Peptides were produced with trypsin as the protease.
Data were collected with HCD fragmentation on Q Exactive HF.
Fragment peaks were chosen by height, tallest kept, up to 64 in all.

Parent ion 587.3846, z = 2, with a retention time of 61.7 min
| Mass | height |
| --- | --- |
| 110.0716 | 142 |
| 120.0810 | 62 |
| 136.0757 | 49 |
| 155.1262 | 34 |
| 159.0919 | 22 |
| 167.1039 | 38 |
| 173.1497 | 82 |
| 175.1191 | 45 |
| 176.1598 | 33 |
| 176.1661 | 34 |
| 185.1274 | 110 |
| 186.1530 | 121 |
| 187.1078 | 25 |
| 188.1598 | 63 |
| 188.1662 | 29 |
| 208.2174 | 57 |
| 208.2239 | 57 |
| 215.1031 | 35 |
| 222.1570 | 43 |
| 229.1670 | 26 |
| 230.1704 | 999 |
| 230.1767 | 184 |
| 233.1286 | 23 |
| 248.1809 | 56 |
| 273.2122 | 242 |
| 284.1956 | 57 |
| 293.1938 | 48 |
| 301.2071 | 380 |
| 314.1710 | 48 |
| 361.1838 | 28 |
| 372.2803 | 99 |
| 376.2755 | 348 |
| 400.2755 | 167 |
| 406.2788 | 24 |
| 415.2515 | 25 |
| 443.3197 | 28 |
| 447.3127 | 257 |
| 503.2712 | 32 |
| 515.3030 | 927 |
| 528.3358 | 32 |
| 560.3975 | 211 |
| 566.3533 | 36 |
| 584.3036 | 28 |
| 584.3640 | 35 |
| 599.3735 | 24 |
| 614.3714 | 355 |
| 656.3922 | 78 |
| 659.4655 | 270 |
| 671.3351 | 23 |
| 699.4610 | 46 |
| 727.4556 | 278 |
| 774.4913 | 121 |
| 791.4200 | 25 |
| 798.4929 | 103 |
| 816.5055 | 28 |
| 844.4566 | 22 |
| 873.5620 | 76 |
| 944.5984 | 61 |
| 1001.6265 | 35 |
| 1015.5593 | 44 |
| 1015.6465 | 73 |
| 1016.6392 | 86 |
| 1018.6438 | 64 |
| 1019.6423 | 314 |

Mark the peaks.
whole tag (230.1704); b3+ (515.3030); b1+ (301.2071); b4+ (614.3714); y1+ (376.2755); b5+ (727.4556); y4+ (659.4655); y2+ (447.3127); a1+ (273.2122); y3+ (560.3975); b2+ (400.2755); y5+ (774.4913); LA internal (185.1274); b6+ (798.4929); a2+ (372.2803); y6+ (873.5620); VLA internal (284.1956); VDV internal (314.1710); a5+ (699.4610); VD internal (215.1031); VD-CO internal (187.1078)

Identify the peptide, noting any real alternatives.
1) (tmt)-AVDVLAK(tmt) - 99%